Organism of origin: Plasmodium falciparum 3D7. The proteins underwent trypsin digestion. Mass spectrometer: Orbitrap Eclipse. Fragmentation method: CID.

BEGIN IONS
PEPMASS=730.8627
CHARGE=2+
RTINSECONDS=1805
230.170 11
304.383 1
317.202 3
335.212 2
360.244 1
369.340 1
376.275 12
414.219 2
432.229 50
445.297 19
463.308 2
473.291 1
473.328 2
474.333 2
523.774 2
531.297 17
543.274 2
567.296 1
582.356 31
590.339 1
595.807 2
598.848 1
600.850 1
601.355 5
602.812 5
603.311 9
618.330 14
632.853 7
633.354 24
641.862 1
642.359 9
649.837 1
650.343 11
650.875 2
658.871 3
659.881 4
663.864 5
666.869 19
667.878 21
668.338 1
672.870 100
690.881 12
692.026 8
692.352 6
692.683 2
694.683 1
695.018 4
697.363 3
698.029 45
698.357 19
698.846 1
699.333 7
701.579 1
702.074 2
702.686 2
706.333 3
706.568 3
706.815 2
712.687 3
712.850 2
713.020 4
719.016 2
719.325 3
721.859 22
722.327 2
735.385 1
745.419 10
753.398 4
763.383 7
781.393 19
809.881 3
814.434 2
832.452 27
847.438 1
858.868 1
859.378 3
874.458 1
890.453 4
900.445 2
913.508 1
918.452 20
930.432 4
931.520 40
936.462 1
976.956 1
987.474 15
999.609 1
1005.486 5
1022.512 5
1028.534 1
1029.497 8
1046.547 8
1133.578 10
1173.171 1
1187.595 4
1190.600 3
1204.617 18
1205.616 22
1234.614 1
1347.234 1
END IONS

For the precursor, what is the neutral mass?
Neutral mass: 1459.711 Da; formula: (m/z − 1.00728) × 2.

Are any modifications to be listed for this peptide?
The answer is yes: a TMT 6/10/11-plex tag on the N-terminus, phosphorylation on S7 and a TMT 6/10/11-plex tag on K8.

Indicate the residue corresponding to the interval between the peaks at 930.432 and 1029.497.
The spacing comes out at 99.065. That corresponds to valine (V), residue mass 99.068.

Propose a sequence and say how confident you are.
(tmt)-SDVSYHS(ph)K(tmt) (firm)

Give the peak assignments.
230.170,whole tag
317.202,b1
376.275,y1
414.219,b2-H2O
432.229,b2
445.297,y2-H3PO4
523.774,y7-H3PO4++
531.297,b3
543.274,y2
582.356,y3-H3PO4
590.339,a4
618.330,b4
721.859,parent-H2O++
745.419,y4-H3PO4
753.398,a5
763.383,b5-H2O
781.393,b5
832.452,y5-H3PO4
890.453,a6
900.445,b6-H2O
918.452,b6
930.432,y5
931.520,y6-H3PO4
987.474,b7-H3PO4
1029.497,y6
1046.547,y7-H3PO4

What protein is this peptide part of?
Uncharacterized protein (PF3D7_1312800, Q8IEJ4), residues 1804 to 1811.

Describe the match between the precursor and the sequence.
Against the calculated m/z of 730.8630, the error is -0.4 ppm.

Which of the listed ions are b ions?
b1, b2, b3, b4, b5 and b6.

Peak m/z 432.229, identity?
The signal at m/z 432.229 is annotated b2: the first 2 residues (SD), charge 1+.